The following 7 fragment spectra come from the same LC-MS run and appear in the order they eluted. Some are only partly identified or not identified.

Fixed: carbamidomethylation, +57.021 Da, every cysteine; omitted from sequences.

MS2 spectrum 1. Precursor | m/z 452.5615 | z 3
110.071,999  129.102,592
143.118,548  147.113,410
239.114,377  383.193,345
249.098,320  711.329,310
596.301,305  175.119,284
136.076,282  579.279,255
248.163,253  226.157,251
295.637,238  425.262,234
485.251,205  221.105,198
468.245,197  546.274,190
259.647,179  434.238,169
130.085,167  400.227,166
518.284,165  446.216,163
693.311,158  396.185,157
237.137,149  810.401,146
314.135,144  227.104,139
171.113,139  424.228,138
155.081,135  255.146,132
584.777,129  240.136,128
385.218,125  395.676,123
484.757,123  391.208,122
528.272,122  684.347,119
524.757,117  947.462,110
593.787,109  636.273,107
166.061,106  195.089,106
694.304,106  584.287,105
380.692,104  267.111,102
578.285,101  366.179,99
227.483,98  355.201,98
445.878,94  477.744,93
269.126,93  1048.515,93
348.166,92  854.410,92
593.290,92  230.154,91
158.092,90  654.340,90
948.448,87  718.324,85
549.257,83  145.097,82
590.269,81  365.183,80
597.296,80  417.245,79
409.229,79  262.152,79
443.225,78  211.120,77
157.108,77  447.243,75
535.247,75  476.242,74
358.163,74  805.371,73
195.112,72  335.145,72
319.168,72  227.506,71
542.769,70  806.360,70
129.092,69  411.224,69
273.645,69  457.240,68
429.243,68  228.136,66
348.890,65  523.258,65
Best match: AVHTHVN(deam)QGYTK
Assignment confidence: 0.98
Chemical formula: C59H90N18O19; Calculated mass: 1354.6630 Da; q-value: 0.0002; From protein: Nipsnap homolog 3A (NIPSNAP3A, G3X6L8); Precursor neutral mass: 1354.663 Da; Residues the ladder does not order: A1-V2
Peak identities:
immonium H 110.071
y1-H2O 129.102
a2 143.118
y1 147.113
y6 711.329
y5 596.301
immonium Y 136.076
y5-NH3 579.279
y2 248.163
y4 468.245
b5 546.274
y1-NH3 130.085
a5 518.284
y6-H2O 693.311
y7 810.401
b2 171.113
y10-NH3^2+ 584.777
b4-H2O 391.208
b5-H2O 528.272
y9^2+ 524.757
y8 947.462
y10^2+ isotope 593.787
y6-NH3 694.304
y10-H2O^2+ 584.287
b7^2+ 380.692
y5-H2O 578.285
y9 1048.515
y10^2+ 593.290
y2-H2O 230.154
y3 411.224
b5^2+ 273.645

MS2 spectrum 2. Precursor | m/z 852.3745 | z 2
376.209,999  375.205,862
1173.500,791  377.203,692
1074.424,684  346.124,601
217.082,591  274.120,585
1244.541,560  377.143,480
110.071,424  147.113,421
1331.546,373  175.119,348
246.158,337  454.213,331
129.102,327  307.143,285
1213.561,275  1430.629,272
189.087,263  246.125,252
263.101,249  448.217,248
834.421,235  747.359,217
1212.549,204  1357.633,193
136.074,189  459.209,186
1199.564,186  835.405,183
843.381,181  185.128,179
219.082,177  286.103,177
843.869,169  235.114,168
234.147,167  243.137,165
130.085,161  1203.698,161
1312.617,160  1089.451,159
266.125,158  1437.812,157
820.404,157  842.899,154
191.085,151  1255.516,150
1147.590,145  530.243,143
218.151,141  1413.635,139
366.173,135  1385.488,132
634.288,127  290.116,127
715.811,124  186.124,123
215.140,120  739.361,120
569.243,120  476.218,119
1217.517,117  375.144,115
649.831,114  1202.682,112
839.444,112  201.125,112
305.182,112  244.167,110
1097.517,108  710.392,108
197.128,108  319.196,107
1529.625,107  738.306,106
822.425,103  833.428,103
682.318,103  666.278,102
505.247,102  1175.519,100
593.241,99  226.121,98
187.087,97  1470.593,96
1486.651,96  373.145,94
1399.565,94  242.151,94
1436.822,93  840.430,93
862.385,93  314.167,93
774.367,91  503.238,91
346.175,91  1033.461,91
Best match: SWVNQMESQTGEASK and a sodium ion in place of a proton (+21.982 Da), position not fixed by the fragments
Assignment confidence: 0.90
From protein: Ras GTPase-activating-like protein IQGAP1 (IQGAP1, A0A3Q1MIB0); Precursor neutral mass: 1702.734 Da
Peak identities:
b2 274.120
y1 147.113
y12 1331.546
y1-H2O 129.102
y13 1430.629
a2 246.125
precursor-NH3^2+ 843.869
y2 234.147
y1-NH3 130.085
y10 1089.451
y13^2+ 715.811
y11 1217.517
y3 305.182
y12^2+ 666.278
b13 1470.593
b12 1399.565

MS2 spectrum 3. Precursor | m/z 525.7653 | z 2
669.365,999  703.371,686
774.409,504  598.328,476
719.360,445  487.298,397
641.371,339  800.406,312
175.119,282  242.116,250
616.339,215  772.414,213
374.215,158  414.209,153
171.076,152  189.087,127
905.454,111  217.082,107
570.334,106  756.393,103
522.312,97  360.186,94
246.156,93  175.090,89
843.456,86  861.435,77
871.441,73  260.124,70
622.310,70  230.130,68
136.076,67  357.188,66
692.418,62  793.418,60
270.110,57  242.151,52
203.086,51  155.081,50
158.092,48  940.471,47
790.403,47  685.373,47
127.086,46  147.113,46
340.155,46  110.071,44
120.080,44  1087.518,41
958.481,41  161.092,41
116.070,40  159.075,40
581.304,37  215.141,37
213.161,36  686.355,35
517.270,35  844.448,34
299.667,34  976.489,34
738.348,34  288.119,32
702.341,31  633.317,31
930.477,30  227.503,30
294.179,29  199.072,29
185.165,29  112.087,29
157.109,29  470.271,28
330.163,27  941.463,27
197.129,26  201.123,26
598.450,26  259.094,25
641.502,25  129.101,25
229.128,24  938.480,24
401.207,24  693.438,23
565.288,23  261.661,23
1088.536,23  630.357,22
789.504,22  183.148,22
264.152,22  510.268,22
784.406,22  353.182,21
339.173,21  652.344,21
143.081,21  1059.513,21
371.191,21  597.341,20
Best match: STAAPGGWFR with an M+1 precursor
Assignment confidence: 0.99
Chemical formula: C48H68N14O13; Calculated mass: 1048.5090 Da; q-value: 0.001; From protein: AHNAK nucleoprotein 2 (AHNAK2, A0A3Q1MK97); Precursor neutral mass: 1049.516 Da (M+1 peak); Residues the ladder does not order: S1-T2, G7-F9
Peak identities:
y6 719.360
y1 175.119
b3-H2O 242.116
b2-H2O 171.076
b2 189.087
y6^2+ 360.186
y8 861.435
b3 260.124
y5 622.310
y1-NH3 158.092
y7 790.403
immonium F 120.080
a2 161.092
y6-NH3 702.341
immonium R-NH3 112.087
y1-H2O 157.109
y4 565.288

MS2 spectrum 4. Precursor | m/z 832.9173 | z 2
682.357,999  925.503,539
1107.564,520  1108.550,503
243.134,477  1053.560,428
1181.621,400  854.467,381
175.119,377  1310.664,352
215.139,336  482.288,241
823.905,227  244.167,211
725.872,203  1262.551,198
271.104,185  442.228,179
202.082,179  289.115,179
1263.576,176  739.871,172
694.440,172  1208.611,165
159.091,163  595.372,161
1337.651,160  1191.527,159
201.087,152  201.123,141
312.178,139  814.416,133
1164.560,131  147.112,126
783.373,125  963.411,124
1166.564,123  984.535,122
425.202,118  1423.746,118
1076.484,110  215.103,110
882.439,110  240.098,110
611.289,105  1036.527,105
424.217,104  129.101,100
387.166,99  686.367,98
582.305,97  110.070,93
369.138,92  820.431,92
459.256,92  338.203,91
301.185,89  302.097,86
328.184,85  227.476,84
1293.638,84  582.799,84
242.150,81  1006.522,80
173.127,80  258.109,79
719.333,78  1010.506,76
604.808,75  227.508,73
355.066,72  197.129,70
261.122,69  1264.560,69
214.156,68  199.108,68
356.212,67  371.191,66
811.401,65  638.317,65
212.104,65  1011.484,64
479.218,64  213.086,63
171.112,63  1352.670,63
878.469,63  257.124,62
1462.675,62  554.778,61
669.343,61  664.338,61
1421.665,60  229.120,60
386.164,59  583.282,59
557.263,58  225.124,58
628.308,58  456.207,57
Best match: VDIETPSLEGTVTGPK + a sodium ion in place of a proton (+21.982 Da) (site open)
Assignment confidence: 0.90
From protein: AHNAK nucleoprotein (AHNAK, A0A3Q1NE82); Precursor neutral mass: 1663.820 Da
Peak identities:
y11 1107.564
precursor-H2O^2+ 823.905
y2 244.167
y14^2+ 725.872
y12 1208.611
y13 1337.651
b11 1164.560
y1 147.112
y15^2+ 783.373
b2 215.103
y1-H2O 129.101
y3 301.185
b3 328.184
y10 1010.506
y12^2+ 604.808
y13^2+ 669.343
b14 1421.665

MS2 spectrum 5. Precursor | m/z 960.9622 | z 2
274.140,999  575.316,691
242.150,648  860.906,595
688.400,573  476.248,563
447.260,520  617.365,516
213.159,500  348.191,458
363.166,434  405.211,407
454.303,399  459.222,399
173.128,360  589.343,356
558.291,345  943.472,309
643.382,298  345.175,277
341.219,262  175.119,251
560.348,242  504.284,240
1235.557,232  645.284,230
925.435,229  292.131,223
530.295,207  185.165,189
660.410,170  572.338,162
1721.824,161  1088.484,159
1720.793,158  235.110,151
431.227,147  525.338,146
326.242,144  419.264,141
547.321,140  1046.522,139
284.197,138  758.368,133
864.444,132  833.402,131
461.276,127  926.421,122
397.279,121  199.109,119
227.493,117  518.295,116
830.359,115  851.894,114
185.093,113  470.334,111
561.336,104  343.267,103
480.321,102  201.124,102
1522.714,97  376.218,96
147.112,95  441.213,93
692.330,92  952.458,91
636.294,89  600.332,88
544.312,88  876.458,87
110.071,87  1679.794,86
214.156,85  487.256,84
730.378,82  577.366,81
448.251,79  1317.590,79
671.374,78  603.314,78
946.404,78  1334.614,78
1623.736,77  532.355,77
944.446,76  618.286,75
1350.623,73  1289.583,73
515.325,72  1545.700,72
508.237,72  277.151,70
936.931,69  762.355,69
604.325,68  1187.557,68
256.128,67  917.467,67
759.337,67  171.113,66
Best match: SIPTSTVFYPSDGVATEK plus a sodium ion in place of a proton (+21.982 Da), site not determined
Assignment confidence: 0.40
Precursor neutral mass: 1919.910 Da
Peak identities:
y16^2+ 860.906
a2 173.128
y11 1235.557
y9 925.435
y10 1088.484
y16 1720.793
y16-H2O^2+ 851.894
b2 201.124
y14 1522.714
y1 147.112
precursor-NH3^2+ 952.458
b12 1317.590
y12 1334.614
y15 1623.736
y11^2+ 618.286
y6 604.325

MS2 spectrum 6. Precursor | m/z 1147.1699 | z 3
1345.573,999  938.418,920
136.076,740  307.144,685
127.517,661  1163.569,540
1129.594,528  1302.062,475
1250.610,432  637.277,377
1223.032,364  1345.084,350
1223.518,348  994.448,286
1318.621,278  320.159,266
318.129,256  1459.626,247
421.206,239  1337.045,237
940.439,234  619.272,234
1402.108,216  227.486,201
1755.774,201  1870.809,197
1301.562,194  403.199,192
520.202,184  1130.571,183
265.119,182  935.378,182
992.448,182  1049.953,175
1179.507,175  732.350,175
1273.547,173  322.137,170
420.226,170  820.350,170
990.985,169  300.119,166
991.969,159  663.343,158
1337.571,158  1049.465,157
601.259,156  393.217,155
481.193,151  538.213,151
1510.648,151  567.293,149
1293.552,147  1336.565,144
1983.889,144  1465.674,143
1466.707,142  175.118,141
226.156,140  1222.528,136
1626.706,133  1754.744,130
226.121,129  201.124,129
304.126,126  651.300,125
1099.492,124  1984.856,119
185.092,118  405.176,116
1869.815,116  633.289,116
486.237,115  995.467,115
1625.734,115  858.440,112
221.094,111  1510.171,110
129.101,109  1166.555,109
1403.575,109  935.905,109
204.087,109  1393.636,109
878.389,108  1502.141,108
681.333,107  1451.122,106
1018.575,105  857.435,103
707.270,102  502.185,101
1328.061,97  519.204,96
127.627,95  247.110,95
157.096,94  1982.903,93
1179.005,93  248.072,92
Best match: VGYTTDISGTSCVDLDECSQ(deam)SPKPCNFICK
Assignment confidence: 0.95
Chemical formula: C142H223N37O54S4; Calculated mass: 3438.4724 Da; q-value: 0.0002; From protein: Fibrillin-2 (FBN2, F1MTZ4); Precursor neutral mass: 3438.488 Da; Residues the ladder does not order: V1-G2, S19-Q20, P22-K23, P24-C25, C29-K30
Peak identities:
y23^2+ 1345.573
y7 938.418
immonium Y 136.076
y2 307.144
y9 1163.569
y22^2+ 1302.062
y10 1250.610
b6 637.277
y20^2+ 1223.032
b3 320.159
int(TTD) 318.129
y25^2+ 1459.626
b4 421.206
y23-NH3^2+ 1337.045
b6-H2O 619.272
y24^2+ 1402.108
y14 1755.774
y15 1870.809
b4-H2O 403.199
int(YT) 265.119
y16^2+ 992.448
y17^2+ 1049.953
y19^2+ 1179.507
b7-H2O 732.350
y21^2+ 1273.547
y3 420.226
int(TTD-H2O) 300.119
a4 393.217
int(YTTD) 481.193
b27^2+ 1510.648
y4 567.293
y22-NH3^2+ 1293.552
y23-H2O^2+ 1336.565
y16 1983.889
y12 1466.707
int(PK) 226.156
y13 1626.706
int(IS) 201.124
y18^2+ 1099.492
int(SP) 185.092
b10 995.467
int(GY) 221.094
y26^2+ 1510.171
a2 129.101
y15^2+ 935.905
y14^2+ 878.389
b27-NH3^2+ 1502.141
y5 681.333
y25-NH3^2+ 1451.122
int(PCNF) 519.204
int(YT-H2O) 247.110
b2 157.096
int(SC) 248.072

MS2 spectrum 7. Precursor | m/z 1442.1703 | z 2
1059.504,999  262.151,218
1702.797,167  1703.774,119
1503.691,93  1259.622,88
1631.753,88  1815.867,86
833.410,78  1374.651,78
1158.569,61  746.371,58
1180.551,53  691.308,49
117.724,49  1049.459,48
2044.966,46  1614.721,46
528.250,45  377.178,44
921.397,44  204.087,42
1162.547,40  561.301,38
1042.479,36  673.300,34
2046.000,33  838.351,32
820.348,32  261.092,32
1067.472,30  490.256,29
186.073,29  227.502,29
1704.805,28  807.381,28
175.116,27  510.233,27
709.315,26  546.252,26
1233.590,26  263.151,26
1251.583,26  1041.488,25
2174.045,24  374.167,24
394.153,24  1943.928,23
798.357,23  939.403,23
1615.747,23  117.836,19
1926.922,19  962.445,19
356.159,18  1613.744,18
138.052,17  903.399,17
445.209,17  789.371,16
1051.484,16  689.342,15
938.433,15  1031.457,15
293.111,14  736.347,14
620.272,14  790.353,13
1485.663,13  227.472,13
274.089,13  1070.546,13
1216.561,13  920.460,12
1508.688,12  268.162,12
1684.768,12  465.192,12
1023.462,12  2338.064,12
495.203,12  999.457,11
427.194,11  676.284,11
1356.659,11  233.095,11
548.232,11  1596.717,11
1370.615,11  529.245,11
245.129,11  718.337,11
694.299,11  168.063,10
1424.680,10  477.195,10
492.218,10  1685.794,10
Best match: EMLATYETQLAQEDTVPESGQALDSR with an M+1 precursor
Assignment confidence: 0.99
Chemical formula: C120H192N32O48S; Calculated mass: 2881.3287 Da; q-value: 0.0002; From protein: Periplakin (PPL, F1N2K8); Precursor neutral mass: 2882.326 Da (M+1 peak); Residues the ladder does not order: E1-M2, L3-A4, G20-Q21
Peak identities:
y10 1059.504
y2 262.151
y16 1702.797
y14 1503.691
y12 1259.622
y15 1631.753
y17 1815.867
y8 833.410
y13 1374.651
y11 1158.569
y7 746.371
b10 1180.551
b6-H2O 691.308
b9-H2O 1049.459
y19 2044.966
y15-NH3 1614.721
b5-H2O 528.250
y3 377.178
b8-H2O 921.397
b10-H2O 1162.547
y5 561.301
y10-NH3 1042.479
b7 838.351
b7-H2O 820.348
b2 261.092
b9 1067.472
y4 490.256
y15-H2O^2+ 807.381
y1 175.116
b6 709.315
b5 546.252
b11-H2O 1233.590
b11 1251.583
y10-H2O 1041.488
y20 2174.045
y18 1943.928
b8 939.403
y18-NH3 1926.922
y9 962.445
b3-H2O 356.159
y15-H2O 1613.744
b4 445.209
int(YE) 293.111
y14-H2O 1485.663
b13 1508.688
y16-H2O 1684.768
int(TYET) 495.203
b4-H2O 427.194
y13-H2O 1356.659
a2 233.095
y2-NH3 245.129
y16-NH3 1685.794

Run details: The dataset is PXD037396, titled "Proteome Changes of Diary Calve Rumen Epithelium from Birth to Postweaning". Derived from Bos taurus. Sample details: strain: Holstein; material: rumen epithelium. The proteins underwent trypsin digestion. Fragment spectra were generated by HCD and measured on Q Exactive HF.